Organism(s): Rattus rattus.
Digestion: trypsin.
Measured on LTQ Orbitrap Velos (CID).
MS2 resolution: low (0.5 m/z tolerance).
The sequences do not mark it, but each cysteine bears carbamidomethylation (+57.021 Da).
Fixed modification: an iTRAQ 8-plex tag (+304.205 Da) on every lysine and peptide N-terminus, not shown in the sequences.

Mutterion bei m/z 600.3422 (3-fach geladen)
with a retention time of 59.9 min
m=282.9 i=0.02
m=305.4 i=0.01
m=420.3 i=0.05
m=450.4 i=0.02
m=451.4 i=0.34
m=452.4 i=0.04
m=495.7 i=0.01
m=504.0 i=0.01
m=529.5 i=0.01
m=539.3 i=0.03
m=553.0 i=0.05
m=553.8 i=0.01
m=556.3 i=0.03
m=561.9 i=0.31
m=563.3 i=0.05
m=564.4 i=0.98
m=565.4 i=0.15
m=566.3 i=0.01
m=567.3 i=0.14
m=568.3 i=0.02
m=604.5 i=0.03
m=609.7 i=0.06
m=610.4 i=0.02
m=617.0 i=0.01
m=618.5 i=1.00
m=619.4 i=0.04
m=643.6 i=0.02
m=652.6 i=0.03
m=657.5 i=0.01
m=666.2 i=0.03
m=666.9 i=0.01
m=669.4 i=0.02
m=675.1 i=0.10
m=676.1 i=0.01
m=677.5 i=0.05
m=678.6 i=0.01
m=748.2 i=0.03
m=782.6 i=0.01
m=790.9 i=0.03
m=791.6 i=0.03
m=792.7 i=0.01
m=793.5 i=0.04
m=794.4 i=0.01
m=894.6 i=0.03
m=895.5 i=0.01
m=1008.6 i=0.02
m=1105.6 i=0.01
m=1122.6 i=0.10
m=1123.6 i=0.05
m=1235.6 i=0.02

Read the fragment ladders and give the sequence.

The precursor sits at m/z 600.3422 with charge 3+, so the neutral mass is 1798.005 Da.

y series read C-terminus first; origin at water plus a proton (19.018):
y1 451.4: +432.4 = K(+304.21)
y2 564.4: +113.0 = L/I
y3 677.5: +113.1 = L/I
y4 791.6: +114.1 = N
Subtracting the last y ion from MH+: 1007.4 = an open gap

Take a proton (1.007) as the start and read the b series from the N-terminus:
b1 420.3: +419.3 = D with the terminal +304.21
b2 567.3: +147.0 = F
b4 793.5: +226.2 = perhaps E + P, or L/I + L/I (order unknown)
b5 894.6: +101.1 = T
b6 1008.6: +114.0 = N
b7 1122.6: +114.0 = N
b8 1235.6: +113.0 = L/I
From: last b ion; to: whole peptide (MH+ - H2O); difference: 545.4 = perhaps K(+304.21) + L/I (order unknown)

Reading, N- to C-terminus: DF[226.2]TNNLLK (unresolved stretches are given as masses). L is written for L/I.

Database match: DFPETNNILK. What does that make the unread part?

- PE: calculated 226.095, observed 226.2
The whole peptide comes to 1798.009 Da, against 1798.005 measured.

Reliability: firm
Interpreted peaks: 451.4 y1; 564.4 y2; 282.9 y2^2; 677.5 y3; 791.6 y4; 420.3 b1; 567.3 b2; 793.5 b4; 894.6 b5; 1008.6 b6; 1122.6 b7; 561.9 b7^2; 1235.6 b8; 618.5 b8^2; 675.1 b9^2; 553.0 b7-H2O^2; 539.3 a2; 452.4 y1 isotope; 565.4 y2 isotope; 678.6 y3 isotope; 792.7 y4 isotope; 794.4 b4 isotope; 895.5 b5 isotope; 1123.6 b7 isotope